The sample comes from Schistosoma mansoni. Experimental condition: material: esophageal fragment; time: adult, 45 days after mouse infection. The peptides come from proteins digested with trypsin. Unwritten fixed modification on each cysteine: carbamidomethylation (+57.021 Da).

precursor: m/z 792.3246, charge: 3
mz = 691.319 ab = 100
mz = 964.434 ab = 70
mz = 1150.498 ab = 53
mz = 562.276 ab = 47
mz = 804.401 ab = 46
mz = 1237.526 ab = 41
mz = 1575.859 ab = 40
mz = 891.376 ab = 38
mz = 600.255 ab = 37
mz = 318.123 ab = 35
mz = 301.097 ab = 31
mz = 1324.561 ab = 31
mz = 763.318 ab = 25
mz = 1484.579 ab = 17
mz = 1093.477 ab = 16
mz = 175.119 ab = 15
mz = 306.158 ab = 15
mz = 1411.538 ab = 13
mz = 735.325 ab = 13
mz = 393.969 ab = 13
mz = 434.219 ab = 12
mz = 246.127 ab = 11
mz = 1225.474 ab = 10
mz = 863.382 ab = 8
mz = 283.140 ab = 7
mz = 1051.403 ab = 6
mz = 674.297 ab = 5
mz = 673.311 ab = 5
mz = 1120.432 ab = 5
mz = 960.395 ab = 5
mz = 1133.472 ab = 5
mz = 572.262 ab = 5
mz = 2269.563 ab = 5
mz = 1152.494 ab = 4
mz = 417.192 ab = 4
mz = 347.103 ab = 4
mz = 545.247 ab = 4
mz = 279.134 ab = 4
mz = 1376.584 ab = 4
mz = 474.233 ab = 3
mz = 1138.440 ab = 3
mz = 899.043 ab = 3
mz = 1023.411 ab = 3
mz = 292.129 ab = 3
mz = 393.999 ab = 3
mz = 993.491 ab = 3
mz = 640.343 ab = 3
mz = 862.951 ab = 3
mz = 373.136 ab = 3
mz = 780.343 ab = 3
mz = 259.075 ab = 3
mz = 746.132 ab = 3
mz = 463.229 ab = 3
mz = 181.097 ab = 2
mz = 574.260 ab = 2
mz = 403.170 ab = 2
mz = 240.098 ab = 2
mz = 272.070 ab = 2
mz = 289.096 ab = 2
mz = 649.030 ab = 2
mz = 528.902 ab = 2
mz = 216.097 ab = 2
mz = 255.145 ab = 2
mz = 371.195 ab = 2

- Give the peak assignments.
  175.119  y1
306.158  y2
434.219  y3
562.276  y4
691.319  y5
804.401  y6
964.434  y7
1093.477  y8
1150.498  y9
1237.526  y10
1324.561  y11
1484.579  y12
318.123  b2
600.255  b5
763.318  b6
891.376  b7
1051.403  b8
1138.440  b9
1225.474  b10
1411.538  b12
417.192  y3-NH3
545.247  y4-NH3
673.311  y5-H2O
674.297  y5-NH3
1133.472  y9-NH3
301.097  b2-NH3
1120.432  b9-H2O
572.262  a5
735.325  a6
863.382  a7
1023.411  a8
255.145  int(R[+0.9840]P)
283.140  int(PGQ)
289.096  int(QC)
292.129  int(QY)
347.103  int(GEC)
371.195  int(IEQ)
574.260  int(PGQYQ)

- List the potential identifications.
  CR[+0.9840]PGQYQCSSGECIEQQMR 0.90

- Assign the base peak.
  The peak at m/z 691.319 belongs to y5, i.e. the last 5 residues (EQQMR), charge 1+.

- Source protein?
  Basement membrane-specific heparan sulfate proteoglycan core protein (A0A5K4FGK9), residues 874 to 892 (shared; other genes: 2).

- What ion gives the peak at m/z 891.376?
  The identity of the m/z 891.376 peak is b7: the first 7 residues (CRPGQYQ), charge 1+.